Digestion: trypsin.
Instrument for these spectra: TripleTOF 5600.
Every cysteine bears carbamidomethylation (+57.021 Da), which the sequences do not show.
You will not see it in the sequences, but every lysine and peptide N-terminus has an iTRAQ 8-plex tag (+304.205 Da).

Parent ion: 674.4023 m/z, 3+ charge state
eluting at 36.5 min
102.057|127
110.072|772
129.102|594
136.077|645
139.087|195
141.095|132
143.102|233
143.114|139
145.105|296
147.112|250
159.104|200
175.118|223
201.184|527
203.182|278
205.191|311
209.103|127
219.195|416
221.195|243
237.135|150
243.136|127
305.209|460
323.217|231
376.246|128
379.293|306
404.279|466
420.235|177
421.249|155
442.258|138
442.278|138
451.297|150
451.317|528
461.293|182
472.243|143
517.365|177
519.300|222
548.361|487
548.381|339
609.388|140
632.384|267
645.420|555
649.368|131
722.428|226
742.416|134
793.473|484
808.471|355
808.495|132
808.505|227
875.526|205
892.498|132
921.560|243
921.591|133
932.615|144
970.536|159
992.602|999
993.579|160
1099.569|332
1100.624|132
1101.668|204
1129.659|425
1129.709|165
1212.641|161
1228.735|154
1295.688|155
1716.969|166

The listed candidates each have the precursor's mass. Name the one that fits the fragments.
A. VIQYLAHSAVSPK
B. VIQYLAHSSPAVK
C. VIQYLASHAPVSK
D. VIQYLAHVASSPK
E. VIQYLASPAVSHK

D.

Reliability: very strong
Annotation: 110.072 imm(H); 136.077 imm(Y); 305.209 intact tag; 404.279 b1; 451.317 y1; 517.365 b2; 548.361 y2; 645.420 b3; 722.428 y4; 793.473 y5; 808.495 b4; 875.526 y6-NH3; 921.560 b5; 992.602 b6; 1100.624 y8; 1101.668 a7; 1129.659 b7; 1228.735 b8